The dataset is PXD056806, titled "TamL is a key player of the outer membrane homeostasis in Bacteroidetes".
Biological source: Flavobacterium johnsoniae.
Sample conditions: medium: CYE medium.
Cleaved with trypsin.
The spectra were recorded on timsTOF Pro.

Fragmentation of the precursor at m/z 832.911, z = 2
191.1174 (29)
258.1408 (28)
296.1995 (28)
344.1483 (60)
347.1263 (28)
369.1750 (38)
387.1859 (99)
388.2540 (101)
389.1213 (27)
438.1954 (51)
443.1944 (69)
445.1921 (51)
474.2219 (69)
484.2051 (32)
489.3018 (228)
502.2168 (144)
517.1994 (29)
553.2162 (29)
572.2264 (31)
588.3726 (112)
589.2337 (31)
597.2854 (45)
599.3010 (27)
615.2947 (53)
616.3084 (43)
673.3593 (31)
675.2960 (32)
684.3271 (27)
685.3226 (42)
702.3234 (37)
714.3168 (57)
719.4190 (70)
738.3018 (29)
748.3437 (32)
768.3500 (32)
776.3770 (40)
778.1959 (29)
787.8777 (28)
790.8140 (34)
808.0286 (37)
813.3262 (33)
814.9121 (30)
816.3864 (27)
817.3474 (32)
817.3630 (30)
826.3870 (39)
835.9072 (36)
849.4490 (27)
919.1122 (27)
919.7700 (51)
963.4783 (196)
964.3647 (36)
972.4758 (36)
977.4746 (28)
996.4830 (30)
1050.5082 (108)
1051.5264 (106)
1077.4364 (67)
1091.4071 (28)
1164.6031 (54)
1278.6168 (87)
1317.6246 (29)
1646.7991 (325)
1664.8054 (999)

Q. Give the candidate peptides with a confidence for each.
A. {"LGTDDLSDEMVTIQK": "99%"}

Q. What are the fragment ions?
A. 388.2540 is y3, 489.3018 is y4, 588.3726 is y5, 719.4190 is y6, 963.4783 is y8, 1050.5082 is y9, 1278.6168 is y11, 387.1859 is b4, 502.2168 is b5, 615.2947 is b6, 702.3234 is b7, 817.3630 is b8, 1077.4364 is b10, 258.1408 is y2-NH3, 369.1750 is b4-H2O, 484.2051 is b5-H2O, 597.2854 is b6-H2O, 684.3271 is b7-H2O, 1664.8054 is precursor, 445.1921 is internal TDDL

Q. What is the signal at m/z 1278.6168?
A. The peak at m/z 1278.6168 is assigned to y11, which represents the last 11 residues (DLSDEMVTIQK), charge 1+.